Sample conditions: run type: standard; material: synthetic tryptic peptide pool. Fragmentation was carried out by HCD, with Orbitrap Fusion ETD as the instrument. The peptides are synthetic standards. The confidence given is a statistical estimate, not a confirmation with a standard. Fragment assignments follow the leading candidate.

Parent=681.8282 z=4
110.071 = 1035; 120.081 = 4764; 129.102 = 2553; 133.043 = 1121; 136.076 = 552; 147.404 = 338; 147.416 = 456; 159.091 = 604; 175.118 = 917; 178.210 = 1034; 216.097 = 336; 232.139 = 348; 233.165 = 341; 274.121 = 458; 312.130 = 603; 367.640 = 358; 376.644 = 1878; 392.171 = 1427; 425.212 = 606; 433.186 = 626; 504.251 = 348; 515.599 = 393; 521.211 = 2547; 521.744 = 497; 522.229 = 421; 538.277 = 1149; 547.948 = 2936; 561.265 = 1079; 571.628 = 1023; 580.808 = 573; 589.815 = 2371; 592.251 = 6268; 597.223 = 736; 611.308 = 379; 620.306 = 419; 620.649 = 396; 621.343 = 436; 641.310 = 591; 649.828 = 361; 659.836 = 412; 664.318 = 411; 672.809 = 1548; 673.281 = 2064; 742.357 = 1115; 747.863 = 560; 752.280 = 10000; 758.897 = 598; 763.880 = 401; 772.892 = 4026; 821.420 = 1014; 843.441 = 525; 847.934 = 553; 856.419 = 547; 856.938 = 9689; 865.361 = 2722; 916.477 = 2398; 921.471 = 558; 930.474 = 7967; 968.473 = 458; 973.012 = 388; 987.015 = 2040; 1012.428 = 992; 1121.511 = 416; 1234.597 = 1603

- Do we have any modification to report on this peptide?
  Yes, record carbamidomethylation on C19 and carbamidomethylation on C22.

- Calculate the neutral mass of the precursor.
  From (m/z − 1.00728) × 4 we get 2723.284 Da.

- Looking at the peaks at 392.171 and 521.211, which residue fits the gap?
  Delta = 129.040; match: glutamate (E) (residue mass 129.043).

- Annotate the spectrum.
  175.118 → y_1 +R
232.139 → y_2 +G
392.171 → y_3 +C(+57.02)
521.211 → y_4 +E
592.251 → y_5 +A
752.280 → y_6 +C(+57.02)
376.644 → y_6^2
865.361 → y_7 +L
433.186 → y_7^2
1012.428 → y_8 +F
312.130 → b_3 +SSH
425.212 → b_4 +L
621.343 → b_11^2
772.892 → b_14^2 +SSE
515.599 → b_14^3
821.420 → b_15^2 +P
547.948 → b_15^3
856.938 → b_16^2 +A
571.628 → b_16^3
930.474 → b_17^2 +F
620.649 → b_17^3
987.015 → b_18^2 +L
367.640 → y_6-18^2
847.934 → b_16-18^2
921.471 → b_17-18^2
274.121 → int. LC(+57.02)
110.071 → H immonium
120.081 → F immonium
133.043 → C(cam) immonium

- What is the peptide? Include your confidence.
  - SSHLSKHLLTHSSEPAFLC(+57.02)AEC(+57.02)GR (prob. 0.99)

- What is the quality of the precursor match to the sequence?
  We calculate m/z 681.8300, so the error is -2.6 ppm.

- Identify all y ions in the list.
  y1, y2, y3, y4, y5, y6, y7 and y8.

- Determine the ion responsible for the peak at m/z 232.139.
  The ion y_2 accounts for m/z 232.139: the last 2 residues (GR), charge 1+.

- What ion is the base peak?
  That peak, m/z 752.280, is y_6: the last 6 residues (CAECGR), charge 1+.